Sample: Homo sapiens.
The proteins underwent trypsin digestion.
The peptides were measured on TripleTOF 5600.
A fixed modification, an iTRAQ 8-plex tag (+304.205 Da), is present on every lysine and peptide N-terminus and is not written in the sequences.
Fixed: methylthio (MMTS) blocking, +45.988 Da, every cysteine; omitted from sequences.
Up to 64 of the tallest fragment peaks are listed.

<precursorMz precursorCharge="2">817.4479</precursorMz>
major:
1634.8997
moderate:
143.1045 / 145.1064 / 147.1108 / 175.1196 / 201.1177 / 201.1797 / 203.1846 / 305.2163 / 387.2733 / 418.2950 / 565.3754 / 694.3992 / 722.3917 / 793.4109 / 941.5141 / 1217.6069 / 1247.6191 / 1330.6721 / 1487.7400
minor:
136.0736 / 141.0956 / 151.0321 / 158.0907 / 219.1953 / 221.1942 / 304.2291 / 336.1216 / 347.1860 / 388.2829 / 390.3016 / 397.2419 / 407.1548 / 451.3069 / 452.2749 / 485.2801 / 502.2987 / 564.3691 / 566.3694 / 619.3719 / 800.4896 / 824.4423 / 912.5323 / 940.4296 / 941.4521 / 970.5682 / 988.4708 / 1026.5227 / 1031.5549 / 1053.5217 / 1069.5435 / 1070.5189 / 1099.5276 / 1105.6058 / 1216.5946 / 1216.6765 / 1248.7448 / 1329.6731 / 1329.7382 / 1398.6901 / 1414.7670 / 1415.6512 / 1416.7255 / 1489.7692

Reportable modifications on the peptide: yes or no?
No, nothing to report.

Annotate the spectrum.
y1 +R at 175.12; y3 +VL at 387.27; y4 +D at 502.30; y6 +GY at 722.39; y7 +A at 793.41; y9 +EF at 1069.54; y10 +F at 1216.59; b1 +L at 418.30; b2 +F at 565.38; b3 +E at 694.40; b8 at 1247.62; y1-NH3 at 158.09; y4-NH3 at 485.28; a1 at 390.30; internal GYD at 336.12; internal AGYD at 407.15; Y immonium at 136.07

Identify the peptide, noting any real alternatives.
LFEFAGYDVLR
Estimated probability: 0.99

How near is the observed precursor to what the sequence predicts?
We calculate m/z 817.4482, so the error is -0.4 ppm.

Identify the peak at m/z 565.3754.
The signal at m/z 565.3754 corresponds to b2, namely the first 2 residues (LF), charge 1+.

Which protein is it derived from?
Arginine--tRNA ligase, cytoplasmic (RARS1, P54136), residues 224 to 234.

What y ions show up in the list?
y1, y3, y4, y6, y7, y9 and y10.